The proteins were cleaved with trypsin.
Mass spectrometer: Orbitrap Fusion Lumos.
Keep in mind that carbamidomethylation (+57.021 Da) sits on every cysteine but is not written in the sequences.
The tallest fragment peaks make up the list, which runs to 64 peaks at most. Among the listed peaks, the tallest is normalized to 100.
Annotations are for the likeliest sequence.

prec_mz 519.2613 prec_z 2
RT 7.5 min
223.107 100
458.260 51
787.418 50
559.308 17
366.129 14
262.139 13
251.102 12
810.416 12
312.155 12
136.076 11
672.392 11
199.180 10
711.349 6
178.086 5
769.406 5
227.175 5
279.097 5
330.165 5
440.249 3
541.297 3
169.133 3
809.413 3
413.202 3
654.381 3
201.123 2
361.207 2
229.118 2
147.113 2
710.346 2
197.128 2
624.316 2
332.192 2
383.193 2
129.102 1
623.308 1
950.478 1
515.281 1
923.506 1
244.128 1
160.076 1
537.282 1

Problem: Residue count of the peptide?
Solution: A total of 9 residues.

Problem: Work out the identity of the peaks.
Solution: 147.113 -> y1 +K, 262.139 -> y2 +D, 361.207 -> y3 +V, 458.260 -> y4 +P, 559.308 -> y5 +T, 672.392 -> y6 +L, 787.418 -> y7 +D, 950.478 -> y8 +Y, 251.102 -> b2 +SY, 366.129 -> b3 +D, 129.102 -> y1-18, 244.128 -> y2-18, 440.249 -> y4-18, 541.297 -> y5-18, 654.381 -> y6-18, 769.406 -> y7-18, 223.107 -> a2, 169.133 -> internal PV-28, 197.128 -> internal PV, 201.123 -> internal DL-28, 229.118 -> internal DL, 279.097 -> internal YD, 312.155 -> internal PVD, 330.165 -> internal DLT, 413.202 -> internal TPVD, 136.076 -> imm Y

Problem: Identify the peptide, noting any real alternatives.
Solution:
* SYDLTPVDK, almost certain

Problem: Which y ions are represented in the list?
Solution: y1, y2, y3, y4, y5, y6, y7 and y8.